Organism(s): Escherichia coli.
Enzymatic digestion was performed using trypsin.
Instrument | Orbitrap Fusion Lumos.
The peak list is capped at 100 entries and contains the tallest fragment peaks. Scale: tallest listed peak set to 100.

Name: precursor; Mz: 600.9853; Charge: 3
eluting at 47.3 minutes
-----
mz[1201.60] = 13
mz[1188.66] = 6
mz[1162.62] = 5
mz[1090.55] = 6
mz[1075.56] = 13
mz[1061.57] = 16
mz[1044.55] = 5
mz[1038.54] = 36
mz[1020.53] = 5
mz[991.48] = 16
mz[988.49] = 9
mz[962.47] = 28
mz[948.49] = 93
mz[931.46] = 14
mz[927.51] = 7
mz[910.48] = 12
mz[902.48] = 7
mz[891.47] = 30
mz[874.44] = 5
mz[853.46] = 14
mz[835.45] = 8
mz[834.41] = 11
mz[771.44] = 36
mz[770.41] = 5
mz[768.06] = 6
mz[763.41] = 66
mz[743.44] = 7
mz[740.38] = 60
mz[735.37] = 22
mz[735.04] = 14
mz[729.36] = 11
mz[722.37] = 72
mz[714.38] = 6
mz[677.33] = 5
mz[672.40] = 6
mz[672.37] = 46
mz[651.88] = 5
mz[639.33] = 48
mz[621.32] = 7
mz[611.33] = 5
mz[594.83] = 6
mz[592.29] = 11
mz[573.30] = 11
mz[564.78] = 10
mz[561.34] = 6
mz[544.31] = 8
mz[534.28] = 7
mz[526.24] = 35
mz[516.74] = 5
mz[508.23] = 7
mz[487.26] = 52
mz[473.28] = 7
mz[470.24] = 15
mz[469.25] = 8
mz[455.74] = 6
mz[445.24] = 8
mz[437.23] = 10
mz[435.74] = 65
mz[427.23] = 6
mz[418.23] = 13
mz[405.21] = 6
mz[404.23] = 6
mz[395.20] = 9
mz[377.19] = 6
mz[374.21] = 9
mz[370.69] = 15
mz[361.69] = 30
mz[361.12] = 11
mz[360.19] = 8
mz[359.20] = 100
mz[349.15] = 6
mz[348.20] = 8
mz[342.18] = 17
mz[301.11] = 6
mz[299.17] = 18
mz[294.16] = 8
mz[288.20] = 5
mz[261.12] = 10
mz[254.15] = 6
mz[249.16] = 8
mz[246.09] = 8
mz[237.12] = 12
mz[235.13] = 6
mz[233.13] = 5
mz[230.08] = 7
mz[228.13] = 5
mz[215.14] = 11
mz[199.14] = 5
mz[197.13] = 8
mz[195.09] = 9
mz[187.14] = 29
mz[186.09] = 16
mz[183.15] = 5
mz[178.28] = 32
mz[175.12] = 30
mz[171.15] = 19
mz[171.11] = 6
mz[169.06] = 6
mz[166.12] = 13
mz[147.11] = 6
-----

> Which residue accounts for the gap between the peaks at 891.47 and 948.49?
The interval measures 57.02 and matches glycine (G), residue mass 57.02.

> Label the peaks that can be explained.
175.12 [y1 +R] | 359.20 [y3 +PS] | 487.26 [y4 +Q] | 763.41 [y6 +YL] | 891.47 [y7 +Q] | 948.49 [y8 +G] | 1061.57 [y9 +L] | 1162.62 [y10 +T] | 195.09 [b2 +HG] | 294.16 [b3 +V] | 395.20 [b4 +T] | 526.24 [b5 +M] | 639.33 [b6 +L] | 740.38 [b7 +T] | 370.69 [b7(2+)] | 853.46 [b8 +L] | 427.23 [b8(2+)] | 910.48 [b9 +G] | 455.74 [b9(2+)] | 1038.54 [b10 +Q] | 1201.60 [b11 +Y] | 770.41 [b14(2+) +LQP] | 342.18 [y3-17] | 469.25 [y4-18] | 470.24 [y4-17] | 235.13 [y4-18(2+)] | 874.44 [y7-17] | 437.23 [y7-18(2+)] | 931.46 [y8-17] | 1044.55 [y9-17] | 573.30 [y10-17(2+)] | 377.19 [b4-18] | 508.23 [b5-18] | 621.32 [b6-18] | 722.37 [b7-18] | 361.69 [b7-18(2+)] | 835.45 [b8-18] | 418.23 [b8-18(2+)] | 1020.53 [b10-18] | 611.33 [a6] | 171.11 [internal LG] | 186.09 [internal GQ] | 187.14 [internal LT-28] | 197.13 [internal LT-18] | 215.14 [internal LT] | 299.17 [internal LGQ] | 349.15 [internal GQY] | 405.21 [internal QYL] | 445.24 [internal VTML]

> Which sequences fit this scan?
HGVTMLTLGQYLQPSR, 99%

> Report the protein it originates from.
Lipoyl synthase (lipA, P60718), residues 255 to 270.

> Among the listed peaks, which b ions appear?
b2, b3, b4, b5, b6, b7, b8, b9, b10, b11 and b14.

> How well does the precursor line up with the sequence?
The expected m/z is 600.9857, making the error -0.6 ppm.

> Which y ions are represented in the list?
y1, y3, y4, y6, y7, y8, y9 and y10.